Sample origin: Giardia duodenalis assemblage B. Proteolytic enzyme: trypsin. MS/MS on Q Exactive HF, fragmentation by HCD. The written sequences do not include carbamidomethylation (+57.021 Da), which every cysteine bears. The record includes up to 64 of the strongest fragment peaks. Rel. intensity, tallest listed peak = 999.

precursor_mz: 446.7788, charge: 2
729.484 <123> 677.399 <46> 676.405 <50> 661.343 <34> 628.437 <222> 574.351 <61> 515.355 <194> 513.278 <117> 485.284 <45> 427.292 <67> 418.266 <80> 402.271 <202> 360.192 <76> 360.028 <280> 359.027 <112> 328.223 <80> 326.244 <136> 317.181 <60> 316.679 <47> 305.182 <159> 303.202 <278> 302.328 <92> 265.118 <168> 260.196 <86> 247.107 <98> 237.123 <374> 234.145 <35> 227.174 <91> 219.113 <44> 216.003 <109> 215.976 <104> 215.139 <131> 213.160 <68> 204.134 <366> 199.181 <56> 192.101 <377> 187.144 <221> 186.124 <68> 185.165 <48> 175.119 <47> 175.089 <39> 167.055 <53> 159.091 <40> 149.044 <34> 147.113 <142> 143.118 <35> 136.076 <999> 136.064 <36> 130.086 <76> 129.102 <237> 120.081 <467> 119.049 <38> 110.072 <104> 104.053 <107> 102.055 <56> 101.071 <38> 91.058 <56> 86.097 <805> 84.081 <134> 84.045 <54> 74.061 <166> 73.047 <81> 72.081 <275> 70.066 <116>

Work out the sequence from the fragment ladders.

The uncharged mass of the precursor at m/z 446.7788 (2+) is 891.543 Da.

y ions, from the C-terminus, starting at water plus a proton (19.018):
y1 147.113: +128.095 = K
y2 204.134: +57.021 = G
y3 303.202: +99.068 = V
y4 402.271: +99.069 = V
y5 515.355: +113.084 = L/I
y6 628.437: +113.082 = L/I
y7 729.484: +101.047 = T
Between the last y ion and the whole peptide (MH+): 163.07 = Y

The peptide assignment is YTIIVVGK, for which the calculated mass is 891.543 Da. The ladders do not distinguish L from I.

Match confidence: 99%
Fragment annotation:
y1 147.113
y2 204.134
y3 303.202
y4 402.271
y5 515.355
y6 628.437
y7 729.484
b2 265.118
y1-H2O 129.102
y1-NH3 130.086
y2-H2O 186.124
b2-H2O 247.107
b3-H2O 360.192
a2 237.123
int IV-CO 185.165
int TI-CO 187.144
int II-CO 199.181
int IV 213.160
int TI 215.139
int II 227.174
int IIV 326.244
int TII 328.223
int TIIV 427.292
immonium V 72.081
immonium T 74.061
immonium K-NH3 84.081
immonium L/I 86.097
immonium Y 136.076
Likely co-fragmented peptide: LRNEFTGVLTGK, charge 3, m/z 445.59; its peaks: y3 305.182, y4 418.266, b4 513.278, y6 574.351